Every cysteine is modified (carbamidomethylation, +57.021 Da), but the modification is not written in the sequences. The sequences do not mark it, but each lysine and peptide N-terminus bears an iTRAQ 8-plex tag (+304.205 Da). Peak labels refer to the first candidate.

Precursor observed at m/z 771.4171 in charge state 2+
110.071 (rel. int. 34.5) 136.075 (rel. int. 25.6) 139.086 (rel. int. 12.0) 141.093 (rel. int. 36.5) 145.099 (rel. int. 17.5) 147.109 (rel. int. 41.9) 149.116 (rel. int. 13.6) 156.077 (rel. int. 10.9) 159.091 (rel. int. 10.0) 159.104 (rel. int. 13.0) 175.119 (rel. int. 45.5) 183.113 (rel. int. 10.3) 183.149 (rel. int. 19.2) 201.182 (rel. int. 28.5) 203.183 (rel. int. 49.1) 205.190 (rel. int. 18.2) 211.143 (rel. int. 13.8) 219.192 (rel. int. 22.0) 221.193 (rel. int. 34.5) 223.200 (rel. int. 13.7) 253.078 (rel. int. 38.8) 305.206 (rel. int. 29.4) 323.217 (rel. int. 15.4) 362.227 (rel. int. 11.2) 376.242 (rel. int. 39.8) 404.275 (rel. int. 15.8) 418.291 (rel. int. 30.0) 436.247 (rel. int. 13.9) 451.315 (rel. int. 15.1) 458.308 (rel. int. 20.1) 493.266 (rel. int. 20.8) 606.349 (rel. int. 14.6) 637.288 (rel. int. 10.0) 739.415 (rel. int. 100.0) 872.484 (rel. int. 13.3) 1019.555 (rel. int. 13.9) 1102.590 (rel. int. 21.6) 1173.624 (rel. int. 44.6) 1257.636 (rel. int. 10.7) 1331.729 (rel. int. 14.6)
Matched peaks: y1 +R = 175.119, y4 +GLL = 458.308, y8 = 872.484, y9 +F = 1019.555, y10-CH4SO = 1102.590, precursor-CH4SO²⁺ = 739.415
Peptide candidates:
1) AM(ox)FGEVEGLLR | good
Modified residues: oxidation on M2; Molecular formula: C61[13C]7H112N17[15N]O20S; Error: -1.9 ppm; Intensity explained: 22%; Backbone bonds with an ion: 4 of 10; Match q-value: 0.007; Source protein: Fucosyltransferase (C7M84_023747, A0A423U2Y0); Protein positions: 103-113; Measured neutral mass: 1540.820 Da

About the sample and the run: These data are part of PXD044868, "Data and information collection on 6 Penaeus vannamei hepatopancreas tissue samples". The sample under study is from Penaeus vannamei. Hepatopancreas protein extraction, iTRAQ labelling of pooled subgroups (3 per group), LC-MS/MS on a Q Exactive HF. Experimental condition: material: hepatopancreas; treatment: white spot syndrome virus infection; time: 12 h post infection. Proteins were digested with trypsin. The mass spectrometer was Q Exactive HF.